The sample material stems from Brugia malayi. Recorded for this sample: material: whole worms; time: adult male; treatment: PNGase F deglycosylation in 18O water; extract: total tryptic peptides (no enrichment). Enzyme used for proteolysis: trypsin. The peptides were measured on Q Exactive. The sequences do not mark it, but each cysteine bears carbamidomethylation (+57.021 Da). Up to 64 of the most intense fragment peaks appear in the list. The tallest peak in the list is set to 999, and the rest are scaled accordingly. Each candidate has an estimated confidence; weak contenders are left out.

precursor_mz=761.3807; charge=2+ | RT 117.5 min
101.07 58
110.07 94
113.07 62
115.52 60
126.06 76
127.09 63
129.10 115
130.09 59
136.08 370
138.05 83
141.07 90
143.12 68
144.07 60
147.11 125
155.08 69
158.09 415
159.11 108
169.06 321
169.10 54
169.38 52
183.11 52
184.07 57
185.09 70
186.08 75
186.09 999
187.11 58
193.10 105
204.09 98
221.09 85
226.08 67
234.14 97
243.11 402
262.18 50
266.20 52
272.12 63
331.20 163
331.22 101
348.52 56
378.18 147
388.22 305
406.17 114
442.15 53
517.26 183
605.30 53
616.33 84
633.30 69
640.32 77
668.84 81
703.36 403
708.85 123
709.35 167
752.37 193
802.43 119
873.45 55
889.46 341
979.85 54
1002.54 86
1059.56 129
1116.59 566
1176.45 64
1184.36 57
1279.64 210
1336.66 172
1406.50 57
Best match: NAGYGGLSVSVEGPSK
Est. probability: 99%
Cleavages seen: 14 of 15
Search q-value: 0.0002
Measured neutral mass: 1520.747 Da
Order taken from the database: N1-A2
Ions assigned:
mz,ion
147.11,y(1)+
234.14,y(2)+
331.20,y(3)+
388.22,y(4)+
517.26,y(5)+
616.33,y(6)+
703.36,y(7)+
802.43,y(8)+
889.46,y(9)+
1002.54,y(10)+
1059.56,y(11)+
1116.59,y(12)+
1279.64,y(13)+
640.32,y(13)++
1336.66,y(14)+
668.84,y(14)++
186.09,b(2)+
243.11,b(3)+
406.17,b(4)+
633.30,b(7)+
129.10,y(1)-H2O+
130.09,y(1)-NH3+
169.06,b(2)-NH3+
226.08,b(3)-NH3+
158.09,a(2)+
378.18,a(4)+
605.30,a(7)+
752.37,precursor-H2O++
127.09,int(GP-CO)
155.08,int(GP)
159.11,int(SV-CO)
169.10,int(SV-H2O)
185.09,int(PS)
187.11,int(SV)
193.10,int(GY-CO)
221.09,int(GY)
136.08,imm Y